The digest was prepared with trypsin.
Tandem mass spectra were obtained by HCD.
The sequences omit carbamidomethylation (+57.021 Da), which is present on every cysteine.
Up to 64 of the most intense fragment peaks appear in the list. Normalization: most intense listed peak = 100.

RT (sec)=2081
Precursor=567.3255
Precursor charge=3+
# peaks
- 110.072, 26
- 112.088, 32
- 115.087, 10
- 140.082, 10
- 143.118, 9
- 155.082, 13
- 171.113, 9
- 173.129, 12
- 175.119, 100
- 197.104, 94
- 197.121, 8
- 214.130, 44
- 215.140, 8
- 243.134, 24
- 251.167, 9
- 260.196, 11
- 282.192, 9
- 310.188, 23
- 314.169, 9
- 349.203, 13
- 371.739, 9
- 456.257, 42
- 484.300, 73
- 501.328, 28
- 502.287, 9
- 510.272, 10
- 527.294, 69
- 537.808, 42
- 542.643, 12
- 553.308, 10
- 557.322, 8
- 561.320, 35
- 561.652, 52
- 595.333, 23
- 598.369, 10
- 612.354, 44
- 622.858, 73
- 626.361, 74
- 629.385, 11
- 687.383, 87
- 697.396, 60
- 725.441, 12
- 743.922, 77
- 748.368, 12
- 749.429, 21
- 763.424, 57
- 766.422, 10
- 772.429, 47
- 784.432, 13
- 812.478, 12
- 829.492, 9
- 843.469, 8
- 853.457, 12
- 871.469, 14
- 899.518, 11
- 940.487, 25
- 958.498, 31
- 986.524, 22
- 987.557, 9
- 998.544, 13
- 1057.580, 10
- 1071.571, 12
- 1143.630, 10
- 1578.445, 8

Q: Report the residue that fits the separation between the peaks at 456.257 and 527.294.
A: The match is alanine (A): gap 71.037, residue mass 71.037.

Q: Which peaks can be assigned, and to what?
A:
ion	m/z
y1	175.12
y4	501.33
y4++	251.17
y5	629.39
y6++	371.74
y7	829.49
y9++	502.29
y10++	537.81
y12++	622.86
y13++	687.38
y14++	743.92
b2	214.13
b4	456.26
b5	527.29
b6	626.36
b7	697.40
b7++	349.20
b8	784.43
b9	871.47
b10	958.50
b11	1071.57
b15++	763.42
y4-NH3	484.30
y5-NH3	612.35
y6-NH3	725.44
y7-NH3	812.48
y8-NH3	899.52
y10-NH3	1057.58
b2-NH3	197.10
b3-NH3	310.19
b5-NH3	510.27
b8-H2O	766.42
b9-H2O	853.46
b10-H2O	940.49
a6	598.37
a9	843.47
parent-H2O+++	561.32
parent-NH3+++	561.65
int(AV-CO)	143.12
int(AV)	171.11
int(IE-CO)	215.14
int(IE)	243.13
int(IEA)	314.17
Imm-R-NH3	112.09

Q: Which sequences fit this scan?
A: GRIEAVASSSLQGLRR (prob. 99%)

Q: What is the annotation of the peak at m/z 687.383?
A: The ion y13++ accounts for m/z 687.383: the last 13 residues (EAVASSSLQGLRR), charge 2+.

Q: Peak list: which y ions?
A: y1, y4, y5, y6, y7, y9, y10, y12, y13 and y14.

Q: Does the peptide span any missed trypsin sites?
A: Yes, 2: after R2 and R15.

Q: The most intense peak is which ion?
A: The m/z 175.119 peak is y1, meaning the last residue (R), charge 1+.